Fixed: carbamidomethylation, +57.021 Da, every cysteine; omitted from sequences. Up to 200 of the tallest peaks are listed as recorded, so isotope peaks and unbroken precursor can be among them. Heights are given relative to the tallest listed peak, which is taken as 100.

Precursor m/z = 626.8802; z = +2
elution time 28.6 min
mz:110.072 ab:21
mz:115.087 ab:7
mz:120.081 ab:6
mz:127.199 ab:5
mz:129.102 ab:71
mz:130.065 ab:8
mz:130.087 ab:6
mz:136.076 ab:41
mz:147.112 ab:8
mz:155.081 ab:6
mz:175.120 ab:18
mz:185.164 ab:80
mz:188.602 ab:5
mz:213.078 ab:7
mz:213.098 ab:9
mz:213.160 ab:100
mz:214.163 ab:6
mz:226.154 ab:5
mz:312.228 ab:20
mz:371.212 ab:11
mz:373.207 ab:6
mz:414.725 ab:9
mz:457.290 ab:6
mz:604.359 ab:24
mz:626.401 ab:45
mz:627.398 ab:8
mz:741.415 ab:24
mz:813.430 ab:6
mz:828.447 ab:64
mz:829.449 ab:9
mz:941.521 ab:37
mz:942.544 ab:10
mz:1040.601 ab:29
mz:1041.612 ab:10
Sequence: VIVISHFGRPK
How sure: 0.99
Molecular formula: C59H97N17O13; Calculated monoisotopic mass: 1251.7452 Da; Precursor mass error: +0.5 ppm; Matched intensity: 75%; Backbone bonds with an ion: 7 of 10; Source protein: Phosphoglycerate kinase (pgk, A0A1I7NVB5); Stretches of unproven order: V1-I2, G8-P10
Fragment assignments: 110.072 Imm-H | 120.081 Imm-F | 129.102 y1-H2O | 130.087 y1-NH3 | 147.112 y1 | 185.164 a2 | 213.160 b2 | 214.163 b2 13C | 226.154 y2-H2O | 312.228 b3 | 371.212 y6^2 | 414.725 y7^2 | 457.290 y4 | 604.359 y5 | 741.415 y6 | 828.447 y7 | 829.449 y7 13C | 941.521 y8 | 1040.601 y9 | 1041.612 y9 13C

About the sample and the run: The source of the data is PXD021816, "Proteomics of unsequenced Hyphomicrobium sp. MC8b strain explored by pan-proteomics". Sample species: Hyphomicrobium sp. MC8b. Sample details: strain: MC8b; material: cells; medium: mineral minimal medium; time: exponential phase; genome: PRJEB40967. The proteins underwent trypsin digestion. Tandem mass spectra were obtained on Q Exactive HF.